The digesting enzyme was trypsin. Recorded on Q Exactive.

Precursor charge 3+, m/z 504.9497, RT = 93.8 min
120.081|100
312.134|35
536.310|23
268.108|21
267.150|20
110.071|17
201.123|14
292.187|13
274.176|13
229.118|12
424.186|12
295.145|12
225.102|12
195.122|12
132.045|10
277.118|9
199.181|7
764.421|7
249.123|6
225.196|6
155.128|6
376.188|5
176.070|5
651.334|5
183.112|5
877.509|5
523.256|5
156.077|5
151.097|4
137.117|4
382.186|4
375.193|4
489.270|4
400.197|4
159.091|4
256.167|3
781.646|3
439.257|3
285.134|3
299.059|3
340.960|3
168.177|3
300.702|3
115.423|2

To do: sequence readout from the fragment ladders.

The precursor appears at m/z 504.9497 with charge 3+; its neutral mass is 1511.827 Da.

Series: y; read from: C-terminus; start: water plus a proton (19.018):
y1 155.128: +136.110 = K(+8.01)
y2 292.187: +137.059 = H
y3 439.257: +147.070 = F
y4 536.310: +97.053 = P
y5 651.334: +115.024 = D
y6 764.421: +113.087 = L/I
y7 877.509: +113.088 = L/I
How far from the last y ion to MH+? 635.33 = an unresolved gap

We read the b series from the N-terminus, starting from a proton (1.007):
b2 295.145: +294.138 = maybe F + F
b3 424.186: +129.041 = E
b4 523.256: +99.070 = V

Across the two ladders, b 523.256 to the complement of y 877.509: 113.08 = L/I

Reading, N- to C-terminus: <294.138>EVLLLDPFHK[Label:13C(6)15N(2)] (unresolved stretches are given as masses). Mass does not tell L from I, so L stands for either.

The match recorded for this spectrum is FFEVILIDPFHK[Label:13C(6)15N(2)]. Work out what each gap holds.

294.138 = FF (calculated 294.137)
Calculated mass 1511.827 Da; observed 1511.827 Da.

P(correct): 99%
Peaks accounted for: 120.08 (immonium F), 536.31 (y4), 267.15 (a2), 110.07 (immonium H), 201.12 (EV-CO internal), 292.19 (y2), 274.18 (y2-H2O), 229.12 (EV internal), 424.19 (b3), 295.15 (b2), 277.12 (FE internal), 764.42 (y6), 249.12 (FE-CO internal), 155.13 (y1), 376.19 (FEV internal), 651.33 (y5), 877.51 (y7), 523.26 (b4), 137.12 (y1-H2O), 382.19 (PFH internal), 489.27 (FEVI internal), 439.26 (y3), 285.13 (FH internal)